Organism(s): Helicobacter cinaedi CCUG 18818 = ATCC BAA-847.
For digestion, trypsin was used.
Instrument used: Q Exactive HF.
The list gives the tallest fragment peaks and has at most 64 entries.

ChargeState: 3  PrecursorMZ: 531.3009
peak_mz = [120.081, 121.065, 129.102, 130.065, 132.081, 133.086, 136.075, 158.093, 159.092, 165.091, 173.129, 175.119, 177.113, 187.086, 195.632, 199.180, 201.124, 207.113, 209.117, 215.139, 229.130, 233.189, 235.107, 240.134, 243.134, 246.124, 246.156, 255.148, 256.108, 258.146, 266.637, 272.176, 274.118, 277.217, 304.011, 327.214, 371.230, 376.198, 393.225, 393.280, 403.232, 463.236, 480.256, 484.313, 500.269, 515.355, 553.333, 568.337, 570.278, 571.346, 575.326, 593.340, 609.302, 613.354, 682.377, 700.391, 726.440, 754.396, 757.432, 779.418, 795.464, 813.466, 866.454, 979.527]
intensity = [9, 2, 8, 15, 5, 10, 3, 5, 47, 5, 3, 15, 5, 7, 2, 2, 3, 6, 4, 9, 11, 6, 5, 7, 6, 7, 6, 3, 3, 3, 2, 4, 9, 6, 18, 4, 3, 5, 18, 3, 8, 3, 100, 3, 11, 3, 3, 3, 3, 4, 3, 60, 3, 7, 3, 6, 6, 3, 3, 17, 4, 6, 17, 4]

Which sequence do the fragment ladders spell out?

A precursor at m/z 531.3009 with charge 3+ means a neutral mass of 1590.881 Da.

y ions: C-terminus first, starting mass water plus a proton (19.018):
y1 175.119: +156.101 = R
y2 246.156: +71.037 = A
y3 393.225: +147.069 = F
y4 480.256: +87.031 = S
y5 593.340: +113.084 = L/I
y6 779.418: +186.078 = W
y7 866.454: +87.036 = S
y8 979.527: +113.073 = L/I
Delta (MH+ - last y): 612.36 = a stretch of undetermined residues

The b ions, taken from the N-terminus, build up from a proton (1.007):
b2 243.134: +242.127 = a gap that could be E + L/I, or K + N
b3 371.230: +128.096 = K
b4 500.269: +129.039 = E
b5 613.354: +113.085 = L/I
b6 726.440: +113.086 = L/I
b7 813.466: +87.026 = S

That gives <gap 242.127>KELLSWLSFAR; these steps do not settle the rest. I and L are not distinguished.

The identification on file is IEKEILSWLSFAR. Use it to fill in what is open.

Gap 242.127 -> IE (242.127)
Calculated mass 1590.877 Da; observed 1590.881 Da.

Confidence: 99%
Ion assignments: 120.081 -> imm. F; 158.093 -> y(1)-17; 159.092 -> imm. W; 173.129 -> internal LS-28; 175.119 -> y(1); 177.113 -> b(3)-18(2+); 201.124 -> internal LS; 207.113 -> internal SF-28; 215.139 -> a(2); 229.130 -> y(2)-17; 235.107 -> internal SF; 240.134 -> internal EK-18; 243.134 -> b(2); 246.124 -> internal SW-28; 246.156 -> y(2); 256.108 -> internal SW-18; 258.146 -> internal EK; 274.118 -> internal SW; 371.230 -> b(3); 376.198 -> y(3)-17; 393.225 -> y(3); 480.256 -> y(4); 484.313 -> internal KEIL; 500.269 -> b(4); 575.326 -> y(5)-18; 593.340 -> y(5); 613.354 -> b(5); 726.440 -> b(6); 779.418 -> y(6); 795.464 -> b(7)-18; 813.466 -> b(7); 866.454 -> y(7); 979.527 -> y(8)